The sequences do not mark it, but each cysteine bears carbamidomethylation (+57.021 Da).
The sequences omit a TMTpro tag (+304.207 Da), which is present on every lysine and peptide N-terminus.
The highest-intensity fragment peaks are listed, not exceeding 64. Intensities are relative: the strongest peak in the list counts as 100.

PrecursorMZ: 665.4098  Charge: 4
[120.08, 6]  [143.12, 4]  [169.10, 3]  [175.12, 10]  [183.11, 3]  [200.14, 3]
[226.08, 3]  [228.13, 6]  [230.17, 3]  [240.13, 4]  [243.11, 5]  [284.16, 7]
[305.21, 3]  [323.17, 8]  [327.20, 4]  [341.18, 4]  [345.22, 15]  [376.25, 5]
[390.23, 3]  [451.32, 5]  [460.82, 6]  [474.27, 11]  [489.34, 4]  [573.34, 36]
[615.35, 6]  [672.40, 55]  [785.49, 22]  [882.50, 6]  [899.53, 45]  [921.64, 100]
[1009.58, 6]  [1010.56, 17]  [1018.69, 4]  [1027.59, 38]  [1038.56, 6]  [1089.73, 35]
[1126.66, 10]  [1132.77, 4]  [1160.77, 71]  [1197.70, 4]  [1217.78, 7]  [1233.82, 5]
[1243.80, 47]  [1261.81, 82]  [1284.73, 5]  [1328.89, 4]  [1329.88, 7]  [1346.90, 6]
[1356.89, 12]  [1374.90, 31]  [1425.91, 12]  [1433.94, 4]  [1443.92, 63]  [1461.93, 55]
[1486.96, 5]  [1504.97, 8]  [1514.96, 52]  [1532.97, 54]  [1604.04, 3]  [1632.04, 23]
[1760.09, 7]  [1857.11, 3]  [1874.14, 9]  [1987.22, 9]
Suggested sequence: ALKPAATLSAVQNLVVEGLR (99%)
Modifications: only the fixed ones
Chemical formula: C107[13C]14H210N28[15N]4O33
Calculated mass: 2657.6089 Da
Mass error: +0.4 ppm
Matched intensity: 91%
Bonds covered: 18 of 19
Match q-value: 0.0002
Protein: AMSH-like protease (Stambpl1, M0RA63)
Location: 261-280
Measured neutral mass: 2657.610 Da
Residues whose order the peaks leave open: G18-L19
Ions assigned: 921.64 (b3); 1261.81 (b7); 1160.77 (b6); 1443.92 (b9-H2O); 1461.93 (b9); 672.40 (y6); 1532.97 (b10); 1514.96 (b10-H2O); 1243.80 (b7-H2O); 899.53 (y8); 1027.59 (y9); 573.34 (y5); 1089.73 (b5); 1374.90 (b8); 1632.04 (b11); 785.49 (y7); 1010.56 (y9-NH3); 345.22 (y3); 1356.89 (b8-H2O); 474.27 (y4); 175.12 (y1); 1126.66 (y10); 1874.14 (b13); 1987.22 (b14); 1504.97 (a10); 1760.09 (b12); 228.13 (internal VQ); 1346.90 (a8); 882.50 (y8-NH3); 1009.58 (y9-H2O); 1284.73 (y12); 243.11 (internal QN); 1233.82 (a7); 376.25 (b1); 1018.69 (b4); 1132.77 (a6); 1197.70 (y11); 1433.94 (a9); 240.13 (internal PAA); 489.34 (b2); 1604.04 (a11); 305.21 (tag ion); 1857.11 (b13-NH3); 200.14 (internal VQ-CO); 169.10 (internal PA)

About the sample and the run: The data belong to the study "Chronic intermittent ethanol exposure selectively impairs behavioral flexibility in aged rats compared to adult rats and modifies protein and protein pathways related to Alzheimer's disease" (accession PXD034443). Organism: Rattus norvegicus. Sample details: material: hippocampus; time: young adult (8 weeks old at start); tmt mix: ethanol gavage and water gavage rats; fraction: 1. Digest: trypsin. Analysis was carried out on Q Exactive HF.